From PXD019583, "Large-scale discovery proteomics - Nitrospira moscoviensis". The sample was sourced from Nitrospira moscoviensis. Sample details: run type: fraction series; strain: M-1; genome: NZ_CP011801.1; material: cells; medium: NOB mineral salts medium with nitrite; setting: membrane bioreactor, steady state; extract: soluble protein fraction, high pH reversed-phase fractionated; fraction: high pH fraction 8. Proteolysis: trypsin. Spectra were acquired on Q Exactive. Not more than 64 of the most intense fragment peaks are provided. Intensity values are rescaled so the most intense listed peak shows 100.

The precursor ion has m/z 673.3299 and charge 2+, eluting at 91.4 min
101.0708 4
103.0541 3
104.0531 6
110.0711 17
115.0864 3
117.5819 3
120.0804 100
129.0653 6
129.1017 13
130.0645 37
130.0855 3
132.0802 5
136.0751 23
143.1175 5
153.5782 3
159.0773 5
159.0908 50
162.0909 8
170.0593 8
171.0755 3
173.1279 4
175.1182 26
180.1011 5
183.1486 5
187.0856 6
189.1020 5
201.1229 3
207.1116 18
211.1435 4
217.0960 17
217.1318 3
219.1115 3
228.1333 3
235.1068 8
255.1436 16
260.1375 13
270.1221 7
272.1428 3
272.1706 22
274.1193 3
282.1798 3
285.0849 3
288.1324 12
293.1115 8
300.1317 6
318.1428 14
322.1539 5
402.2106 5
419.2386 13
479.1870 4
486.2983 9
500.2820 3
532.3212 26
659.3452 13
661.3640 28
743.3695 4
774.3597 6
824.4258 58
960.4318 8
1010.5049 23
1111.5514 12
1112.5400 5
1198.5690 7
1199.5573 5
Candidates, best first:
1. FSTWYELFPR (confidence 99%)
Calculated mass: 1344.6503 Da; Precursor error: -3.7 ppm; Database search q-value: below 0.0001
Matched peaks:
120.0804 → F immonium
136.0751 → Y immonium
159.0908 → W immonium
175.1182 → y1
207.1116 → a2
217.0960 → b2-H2O
235.1068 → b2
255.1436 → y2-NH3
260.1375 → int. TW-CO
270.1221 → int. TW-H2O
272.1706 → y2
288.1324 → int. TW
293.1115 → int. YE
318.1428 → b3-H2O
402.2106 → y3-NH3
419.2386 → y3
479.1870 → int. WYE
532.3212 → y4
661.3640 → y5
824.4258 → y6
1010.5049 → y7
1111.5514 → y8